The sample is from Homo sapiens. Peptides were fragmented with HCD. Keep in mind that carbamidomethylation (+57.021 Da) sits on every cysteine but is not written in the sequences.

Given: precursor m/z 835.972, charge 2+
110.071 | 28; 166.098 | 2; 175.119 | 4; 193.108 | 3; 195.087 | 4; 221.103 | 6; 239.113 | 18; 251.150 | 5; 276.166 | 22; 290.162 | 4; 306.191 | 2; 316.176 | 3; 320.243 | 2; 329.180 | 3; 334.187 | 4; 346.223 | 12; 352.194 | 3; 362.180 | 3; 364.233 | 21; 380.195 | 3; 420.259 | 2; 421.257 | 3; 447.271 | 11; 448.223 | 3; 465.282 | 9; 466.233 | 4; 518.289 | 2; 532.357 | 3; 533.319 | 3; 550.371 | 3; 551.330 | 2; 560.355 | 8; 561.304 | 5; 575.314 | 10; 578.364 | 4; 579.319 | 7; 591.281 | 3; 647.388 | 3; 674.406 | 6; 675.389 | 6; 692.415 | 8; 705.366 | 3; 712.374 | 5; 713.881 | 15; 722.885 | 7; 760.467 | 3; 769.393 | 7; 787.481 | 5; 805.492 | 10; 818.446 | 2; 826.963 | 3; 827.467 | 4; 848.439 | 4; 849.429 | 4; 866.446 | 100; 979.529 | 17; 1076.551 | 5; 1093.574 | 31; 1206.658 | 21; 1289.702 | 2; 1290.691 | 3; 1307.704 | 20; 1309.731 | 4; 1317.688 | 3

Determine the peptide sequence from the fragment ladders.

The neutral mass is 1669.929 Da for the 2+ precursor at m/z 835.972.

With water plus a proton (19.018) as the starting point, the y ladder from the C-terminus reads:
y1 175.119: +156.101 = R
y2 276.166: +101.047 = T
y4 518.289: +242.123 = possibly E + L/I, or K + N
y5 575.314: +57.025 = G
y6 712.374: +137.060 = H
y7 769.393: +57.019 = G
y8 866.446: +97.053 = P
y9 979.529: +113.083 = L/I
y10 1093.574: +114.045 = N
y11 1206.658: +113.084 = L/I
y12 1307.704: +101.046 = T
Beyond the last y ion, up to the whole peptide (MH+): 363.23 = an open gap

b ions: N-terminus first, starting mass one proton (1.007):
b ion 364.233: +363.226 = an open gap
b ion 465.282: +101.049 = T
b ion 578.364: +113.082 = L/I
b ion 805.492: +227.128 = possibly A + R, or L/I + N, or Q + V

What the steps support is [363.226]TLNLPGHG[242.123]TR; they leave the rest open. Any L could be I.

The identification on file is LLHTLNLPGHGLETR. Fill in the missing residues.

LLH accounts for the 363.226 gap (calc. 363.227).
LE accounts for the 242.123 gap (calc. 242.127).
Total: 1669.926 Da calculated, 1669.929 Da from the precursor.

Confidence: very high, 99%
Peaks accounted for: 175.119 -> y1 | 276.166 -> y2 | 518.289 -> y4 | 575.314 -> y5 | 712.374 -> y6 | 769.393 -> y7 | 866.446 -> y8 | 979.529 -> y9 | 1093.574 -> y10 | 1206.658 -> y11 | 1307.704 -> y12 | 722.885 -> y13++ | 364.233 -> b3 | 465.282 -> b4 | 578.364 -> b5 | 805.492 -> b7 | 848.439 -> y8-H2O | 1076.551 -> y10-NH3 | 1289.702 -> y12-H2O | 713.881 -> y13-H2O++ | 346.223 -> b3-H2O | 447.271 -> b4-H2O | 560.355 -> b5-H2O | 787.481 -> b7-H2O | 550.371 -> a5 | 826.963 -> precursor-H2O++ | 195.087 -> internal GH | 221.103 -> internal HT-H2O | 239.113 -> internal HT | 251.150 -> internal LH | 329.180 -> internal TLN | 110.071 -> imm. H | 827.467 -> precursor-H2O++ iso1